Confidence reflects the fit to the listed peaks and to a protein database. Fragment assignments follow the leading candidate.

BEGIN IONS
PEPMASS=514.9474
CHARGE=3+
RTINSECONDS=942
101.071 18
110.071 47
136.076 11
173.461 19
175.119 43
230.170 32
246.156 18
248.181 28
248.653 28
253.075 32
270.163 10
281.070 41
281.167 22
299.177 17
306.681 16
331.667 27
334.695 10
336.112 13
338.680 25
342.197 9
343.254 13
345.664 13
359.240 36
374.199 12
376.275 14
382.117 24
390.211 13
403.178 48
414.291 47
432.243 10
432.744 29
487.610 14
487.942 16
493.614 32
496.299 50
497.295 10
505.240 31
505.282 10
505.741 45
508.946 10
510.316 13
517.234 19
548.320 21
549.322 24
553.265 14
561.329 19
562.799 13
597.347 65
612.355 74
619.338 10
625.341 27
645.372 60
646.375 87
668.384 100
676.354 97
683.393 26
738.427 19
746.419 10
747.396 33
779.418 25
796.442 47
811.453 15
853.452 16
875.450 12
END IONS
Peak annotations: 175.119 = y1; 246.156 = y2; 359.240 = y3; 496.299 = y4; 248.653 = y4^2; 597.347 = y5; 299.177 = y5^2; 668.384 = y6; 334.695 = y6^2; 796.442 = y7; 343.254 = b1; 414.291 = b2; 561.329 = b3; 676.354 = b4; 747.396 = b5; 875.450 = b6; 779.418 = y7-NH3; 390.211 = y7-NH3^2; 612.355 = b4-CH4SO; 683.393 = b5-CH4SO; 811.453 = b6-CH4SO; 493.614 = precursor-CH4SO^3; 508.946 = precursor-H2O^3; 101.071 = imm. Q; 110.071 = imm. H; 230.170 = intact tag
First choice: [+229.1629]-LAM[+15.9949]DAQATHLAR, 99%
PTMs: a TMT 6/10/11-plex tag on the N-terminus and oxidation on M3
Formula: C62[13C]4H112N19[15N]O20S
Precursor error: +1.1 ppm
Cleavages seen: 11 of 11
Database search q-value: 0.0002
Protein: RIB43A-like with coiled-coils protein 1 (RIBC1, Q8N443)
Organism: Homo sapiens
Probable second peptide in the scan: [+229.1629]-YC[+57.0215]HDLDVVHR (3+, m/z 514.93): 510.316 = y4; 553.265 = b2; 625.341 = y5; 738.427 = y6; 853.452 = y7

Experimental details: This sample is of Homo sapiens origin. Proteins were subjected to digestion with trypsin. Fragmentation by HCD; spectra measured on Orbitrap Fusion.